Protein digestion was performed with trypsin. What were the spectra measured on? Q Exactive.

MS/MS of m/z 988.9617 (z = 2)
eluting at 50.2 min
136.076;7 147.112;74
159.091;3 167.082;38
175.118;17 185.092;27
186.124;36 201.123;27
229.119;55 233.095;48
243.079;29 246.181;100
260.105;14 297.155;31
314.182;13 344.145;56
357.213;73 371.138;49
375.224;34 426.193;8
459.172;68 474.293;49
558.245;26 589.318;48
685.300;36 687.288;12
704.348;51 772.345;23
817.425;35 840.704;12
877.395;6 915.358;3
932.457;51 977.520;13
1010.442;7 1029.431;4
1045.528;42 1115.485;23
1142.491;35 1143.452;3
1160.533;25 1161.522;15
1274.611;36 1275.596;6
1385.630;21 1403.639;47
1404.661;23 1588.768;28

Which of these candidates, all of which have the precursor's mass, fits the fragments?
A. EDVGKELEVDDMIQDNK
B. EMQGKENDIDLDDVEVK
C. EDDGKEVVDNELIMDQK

Answer B: EMQGKENDIDLDDVEVK. Matched b and y ions stand at 2 for A, 12 for B and 1 for C.

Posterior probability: 0.99
Fragment annotation: 147.112: y1 | 246.181: y2 | 375.224: y3 | 474.293: y4 | 589.318: y5 | 704.348: y6 | 817.425: y7 | 932.457: y8 | 1045.528: y9 | 1274.611: y11 | 1403.639: y12 | 1588.768: y14 | 357.213: y3-H2O | 1385.630: y12-H2O | 243.079: b2-H2O | 371.138: b3-H2O | 685.300: b6-H2O | 915.358: b8-NH3 | 1142.491: b10-H2O | 1143.452: b10-NH3 | 233.095: a2 | 186.124: internal-GK | 201.123: internal-DI-CO | 229.119: internal-DI | 260.105: internal-MQ | 314.182: internal-QGK | 344.145: internal-DID | 459.172: internal-DLDD